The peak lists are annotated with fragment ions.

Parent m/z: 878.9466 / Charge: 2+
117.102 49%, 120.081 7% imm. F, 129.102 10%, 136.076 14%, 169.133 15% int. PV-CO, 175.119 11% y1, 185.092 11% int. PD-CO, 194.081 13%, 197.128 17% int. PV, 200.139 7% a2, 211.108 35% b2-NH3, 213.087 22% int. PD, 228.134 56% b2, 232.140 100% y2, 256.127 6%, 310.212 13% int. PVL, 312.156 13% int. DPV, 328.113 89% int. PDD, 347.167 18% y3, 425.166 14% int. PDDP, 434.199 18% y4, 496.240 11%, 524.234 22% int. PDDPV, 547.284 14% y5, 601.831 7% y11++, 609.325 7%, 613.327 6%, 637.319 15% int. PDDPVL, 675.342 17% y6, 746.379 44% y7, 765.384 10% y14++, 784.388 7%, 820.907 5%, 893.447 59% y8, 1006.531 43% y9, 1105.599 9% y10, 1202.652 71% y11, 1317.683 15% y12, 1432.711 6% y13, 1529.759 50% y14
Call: VQPDDPVLFAQLSN[+0.9840]GR
Reliability: firm, 99%
Mods: deamidation on N14; Precursor error: -0.3 ppm; Matched intensity: 87%; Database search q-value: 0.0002; Species: Drosophila melanogaster

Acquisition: The sample under study is from Drosophila melanogaster. The peptides come from proteins digested with trypsin. Measured on Q Exactive (HCD).